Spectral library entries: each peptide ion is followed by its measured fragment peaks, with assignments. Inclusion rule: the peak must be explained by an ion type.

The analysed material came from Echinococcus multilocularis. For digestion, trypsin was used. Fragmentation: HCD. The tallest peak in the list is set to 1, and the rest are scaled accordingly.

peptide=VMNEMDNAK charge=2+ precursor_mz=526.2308
84.045 = 0.123 [imm(E-H2O)]
84.081 = 0.621 [imm(K-NH3)]
102.055 = 0.093 [imm(E)]
104.053 = 0.571 [imm(M)]
129.102 = 0.825 [y1-H2O]
130.086 = 0.338 [y1-NH3]
147.113 = 0.445 [y1]
203.121 = 1.000 [a2]
218.151 = 0.083 [y2]
231.116 = 0.157 [b2]
315.167 = 0.068 [y3-NH3]
332.191 = 0.189 [y3]
375.134 = 0.076 [int. MNE]
430.195 = 0.068 [y4-NH3]
447.220 = 0.209 [y4]
578.259 = 0.225 [y5]
707.299 = 0.133 [y6]
804.324 = 0.098 [y7-NH3]
821.344 = 0.395 [y7]
Conf.: confident

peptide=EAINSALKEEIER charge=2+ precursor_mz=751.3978
157.133 = 0.081 [int. AI-CO]
173.092 = 0.379 [a2]
175.119 = 0.569 [y1]
183.076 = 0.272 [b2-H2O]
185.129 = 0.062 [int. AI]
201.087 = 1.000 [b2]
202.082 = 0.215 [int. NS]
228.134 = 0.221 [int. IN]
242.187 = 0.059 [int. LK]
273.120 = 0.173 [int. NSA]
296.160 = 0.123 [b3-H2O]
297.156 = 0.073 [int. INS-H2O]
304.161 = 0.135 [y2]
314.171 = 0.163 [b3]
315.169 = 0.067 [int. INS]
386.206 = 0.085 [int. AINS]
410.203 = 0.078 [b4-H2O]
494.276 = 0.067 [y8++]
537.793 = 0.169 [y9++]
546.288 = 0.332 [y4]
568.274 = 0.058 [b6-H2O]
586.298 = 0.164 [y10-NH3++]
594.814 = 0.395 [y10++]
642.845 = 0.077 [y11-NH3++]
651.358 = 0.263 [y11++]
657.321 = 0.062 [y5-H2O]
675.331 = 0.621 [y5]
686.872 = 0.108 [y12++]
742.391 = 0.334 [parent-H2O++]
803.426 = 0.750 [y6]
916.509 = 0.684 [y7]
987.547 = 0.536 [y8]
1056.568 = 0.056 [y9-H2O]
1057.566 = 0.059 [y9-H2O isotope]
1074.578 = 0.625 [y9]
1171.596 = 0.194 [y10-NH3]
1188.622 = 0.714 [y10]
Conf.: confident

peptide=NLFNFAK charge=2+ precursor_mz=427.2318
84.081 = 0.194 [imm(K-NH3)]
86.097 = 0.798 [imm(L/I)]
87.056 = 0.192 [a1]
120.081 = 0.427 [imm(F)]
129.102 = 0.253 [y1-H2O]
130.086 = 0.171 [y1-NH3]
147.113 = 0.261 [y1]
200.139 = 1.000 [a2]
218.150 = 0.254 [y2]
219.113 = 0.017 [int. FA]
228.134 = 0.087 [b2]
234.123 = 0.068 [int. FN-CO]
262.118 = 0.391 [int. FN]
333.154 = 0.070 [int. NFA]
365.218 = 0.206 [y3]
375.203 = 0.063 [b3]
409.187 = 0.155 [int. FNF]
462.234 = 0.118 [y4-NH3]
479.260 = 0.205 [y4]
609.303 = 0.018 [y5-NH3]
626.329 = 0.264 [y5]
Conf.: confident

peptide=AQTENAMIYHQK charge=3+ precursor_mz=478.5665
101.071 = 0.172 [imm(Q)]
102.056 = 0.204 [imm(E)]
104.053 = 0.577 [imm(M)]
110.072 = 0.472 [imm(H)]
129.103 = 0.229 [y1-H2O]
130.086 = 0.196 [y1-NH3]
136.076 = 0.952 [imm(Y)]
147.113 = 0.212 [y1]
158.093 = 0.217 [int. NA-CO]
183.076 = 0.800 [b2-NH3]
186.088 = 0.173 [int. NA]
200.103 = 0.581 [b2]
203.103 = 0.639 [int. TE-CO]
213.086 = 0.166 [int. TE-H2O]
231.098 = 0.527 [int. TE]
257.160 = 0.348 [y2-H2O]
258.144 = 0.476 [y2-NH3]
266.125 = 0.445 [int. HQ]
275.173 = 0.367 [y2]
301.129 = 0.488 [int. YH]
345.141 = 0.225 [int. TEN]
412.230 = 0.784 [y3]
414.215 = 0.284 [int. IYH]
416.178 = 0.210 [int. TENA]
429.188 = 0.283 [int. YHQ]
526.228 = 0.176 [b5-H2O]
527.212 = 0.322 [b5-NH3]
558.265 = 0.204 [y4-NH3]
575.294 = 1.000 [y4]
597.267 = 0.099 [b6-H2O]
672.825 = 0.102 [y11-H2O++]
688.380 = 0.874 [y5]
819.420 = 0.408 [y6]
890.451 = 0.289 [y7]
1004.497 = 0.306 [y8]
Conf.: confident

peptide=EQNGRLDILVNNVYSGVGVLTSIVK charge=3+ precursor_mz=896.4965
185.165 = 0.131 [int. LV-CO]
186.124 = 0.093 [int. VN-CO]
199.181 = 0.098 [int. IL-CO]
213.160 = 0.082 [int. LV]
214.119 = 0.233 [int. VN]
227.176 = 0.093 [int. IL]
229.094 = 0.373 [int. NN]
229.118 = 0.067 [int. LD]
240.097 = 0.078 [b2-H2O]
246.182 = 0.143 [y2]
284.162 = 0.182 [int. LTS-H2O]
302.171 = 0.092 [int. LTS]
328.162 = 0.424 [int. VNN]
427.231 = 0.071 [int. VNNV]
446.298 = 0.181 [y4]
454.734 = 0.070 [b8-H2O++]
463.741 = 0.137 [b8++]
520.281 = 0.233 [b9++]
547.347 = 0.224 [y5]
569.816 = 0.127 [b10++]
626.838 = 0.090 [b11++]
660.433 = 0.258 [y6]
674.854 = 0.080 [b12-H2O++]
675.348 = 0.119 [b12-NH3++]
683.856 = 0.302 [b12++]
724.382 = 0.108 [b13-H2O++]
733.392 = 0.210 [b13++]
759.489 = 0.083 [y7]
795.375 = 0.183 [b7-H2O]
813.385 = 0.492 [b7]
816.521 = 0.646 [y8]
908.456 = 0.251 [b8-H2O]
915.594 = 0.146 [y9]
926.471 = 0.610 [b8]
972.611 = 0.439 [y10]
1021.544 = 0.281 [b9-H2O]
1039.552 = 0.738 [b9]
1059.642 = 0.698 [y11]
1110.635 = 0.145 [a10]
1120.616 = 0.142 [b10-H2O]
1138.620 = 0.559 [b10]
1222.704 = 1.000 [y12]
1252.663 = 0.157 [b11]
1366.706 = 0.135 [b12]
Conf.: confident